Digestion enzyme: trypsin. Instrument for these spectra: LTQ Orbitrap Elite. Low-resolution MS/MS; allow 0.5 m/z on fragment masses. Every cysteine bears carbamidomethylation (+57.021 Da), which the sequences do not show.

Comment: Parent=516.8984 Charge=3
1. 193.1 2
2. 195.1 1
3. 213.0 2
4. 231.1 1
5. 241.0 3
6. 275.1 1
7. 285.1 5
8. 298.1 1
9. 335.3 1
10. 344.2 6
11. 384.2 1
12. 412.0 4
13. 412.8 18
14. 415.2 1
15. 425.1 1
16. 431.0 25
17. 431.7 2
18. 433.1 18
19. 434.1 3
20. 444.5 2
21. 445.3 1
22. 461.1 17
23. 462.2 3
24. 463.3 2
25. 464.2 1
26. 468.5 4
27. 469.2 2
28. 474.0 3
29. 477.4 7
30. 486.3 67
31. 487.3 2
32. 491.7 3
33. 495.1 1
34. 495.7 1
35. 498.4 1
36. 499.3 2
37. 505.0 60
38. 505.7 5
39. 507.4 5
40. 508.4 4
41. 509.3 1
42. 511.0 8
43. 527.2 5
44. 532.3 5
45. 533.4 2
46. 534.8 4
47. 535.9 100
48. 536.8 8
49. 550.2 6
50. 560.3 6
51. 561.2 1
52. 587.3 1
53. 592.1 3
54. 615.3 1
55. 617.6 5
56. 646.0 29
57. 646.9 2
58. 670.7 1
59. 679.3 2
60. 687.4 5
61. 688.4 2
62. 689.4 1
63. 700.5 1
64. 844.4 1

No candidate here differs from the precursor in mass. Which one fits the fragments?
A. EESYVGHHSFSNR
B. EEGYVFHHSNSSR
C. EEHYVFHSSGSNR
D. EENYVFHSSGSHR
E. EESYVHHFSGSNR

Answer: B
Matched b and y fragment ions: 4 for A, 10 for B, 5 for C, 5 for D and 5 for E.

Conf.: high, 99%
Peaks accounted for: 535.9 y9++, 486.3 y8++, 646.0 y11++, 431.0 y11+++, 412.8 y7++, 461.1 b4-H2O, 511.0 precursor-H2O+++, 560.3 b5-H2O, 344.2 y6++, 687.4 y6, 532.3 y5-H2O, 617.6 y10++, 241.0 b2-H2O, 462.2 b4-H2O 13C, 688.4 y6 13C, 431.7 b7++, 533.4 y5-H2O 13C, 561.2 b5-H2O 13C